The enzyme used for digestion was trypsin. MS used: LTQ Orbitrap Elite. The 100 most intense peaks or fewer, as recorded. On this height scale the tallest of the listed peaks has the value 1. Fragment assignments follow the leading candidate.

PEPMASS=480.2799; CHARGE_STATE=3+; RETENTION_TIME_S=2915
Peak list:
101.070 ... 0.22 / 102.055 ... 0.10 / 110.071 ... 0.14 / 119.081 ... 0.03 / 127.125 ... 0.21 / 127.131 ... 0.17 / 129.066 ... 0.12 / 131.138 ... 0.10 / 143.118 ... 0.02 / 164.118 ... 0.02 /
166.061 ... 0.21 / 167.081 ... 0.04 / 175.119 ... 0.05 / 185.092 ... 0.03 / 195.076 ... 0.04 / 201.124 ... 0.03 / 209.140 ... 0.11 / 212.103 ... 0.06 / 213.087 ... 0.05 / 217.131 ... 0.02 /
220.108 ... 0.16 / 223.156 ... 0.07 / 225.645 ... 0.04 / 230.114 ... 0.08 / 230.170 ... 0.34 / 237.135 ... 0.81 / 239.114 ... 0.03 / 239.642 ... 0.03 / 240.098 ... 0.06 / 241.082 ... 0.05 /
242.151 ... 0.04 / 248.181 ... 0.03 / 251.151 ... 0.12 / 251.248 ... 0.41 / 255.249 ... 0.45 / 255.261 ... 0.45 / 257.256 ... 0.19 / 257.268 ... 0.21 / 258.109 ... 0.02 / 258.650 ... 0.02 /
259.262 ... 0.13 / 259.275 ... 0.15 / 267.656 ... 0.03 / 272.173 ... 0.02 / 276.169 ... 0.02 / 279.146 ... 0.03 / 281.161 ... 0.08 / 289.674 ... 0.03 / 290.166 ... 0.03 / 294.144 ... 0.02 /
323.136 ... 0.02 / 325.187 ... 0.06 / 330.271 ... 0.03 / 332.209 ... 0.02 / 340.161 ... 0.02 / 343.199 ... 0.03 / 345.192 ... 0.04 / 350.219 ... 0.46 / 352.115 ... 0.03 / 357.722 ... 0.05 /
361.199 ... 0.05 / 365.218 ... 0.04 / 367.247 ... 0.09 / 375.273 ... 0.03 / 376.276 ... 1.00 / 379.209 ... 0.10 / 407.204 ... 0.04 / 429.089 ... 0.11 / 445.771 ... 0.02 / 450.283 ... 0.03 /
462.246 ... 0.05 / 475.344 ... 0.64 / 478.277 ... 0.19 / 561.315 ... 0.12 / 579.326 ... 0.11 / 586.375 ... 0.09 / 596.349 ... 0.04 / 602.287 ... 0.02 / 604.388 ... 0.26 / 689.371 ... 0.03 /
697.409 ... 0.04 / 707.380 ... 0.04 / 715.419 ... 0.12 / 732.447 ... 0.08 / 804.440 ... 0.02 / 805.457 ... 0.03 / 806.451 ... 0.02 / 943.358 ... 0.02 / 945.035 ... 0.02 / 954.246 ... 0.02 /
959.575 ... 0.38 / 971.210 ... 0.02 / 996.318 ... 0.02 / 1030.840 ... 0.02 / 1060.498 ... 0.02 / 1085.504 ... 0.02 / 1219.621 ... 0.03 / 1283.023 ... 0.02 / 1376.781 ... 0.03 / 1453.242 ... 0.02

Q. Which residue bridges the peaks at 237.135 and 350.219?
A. A gap of 113.084 fits leucine or isoleucine (L/I), residue mass 113.084.

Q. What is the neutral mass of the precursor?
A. The expression (m/z − 1.00728) × 3 evaluates to 1437.818 Da.

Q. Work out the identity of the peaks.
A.
ion	m/z
immonium Q	101.070
immonium E	102.055
immonium H	110.071
tag reporter	127.125
tag reporter	127.131
tag reporter	131.138
a2	209.140
internal-QT-H2O	212.103
internal-HL-CO	223.156
internal-QT	230.114
intact tag	230.170
b2	237.135
b4(2+)	239.642
internal-QE-H2O	240.098
internal-LQ	242.151
internal-HL	251.151
internal-QE	258.109
b5-H2O(2+)	281.161
b5(2+)	290.166
internal-LQT-H2O	325.187
b3-H2O	332.209
internal-LQT	343.199
b6-H2O(2+)	345.192
b3	350.219
y4-H2O(2+)	357.722
y1	376.276
internal-HLQ	379.209
a4	450.283
y2	475.344
b4	478.277
b5-H2O	561.315
b5	579.326
y3-H2O	586.375
y3	604.388
b6-H2O	689.371
b6	707.380
y4-NH3	715.419
y4	732.447

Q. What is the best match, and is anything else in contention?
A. VHLQTQQEVK(+229.16)
Posterior probability: 0.99
Lower-ranked matches: -

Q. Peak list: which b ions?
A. b2, b3, b4, b5 and b6.

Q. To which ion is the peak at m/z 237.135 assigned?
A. You are looking at b2 at m/z 237.135, which corresponds to the first 2 residues (VH), charge 1+.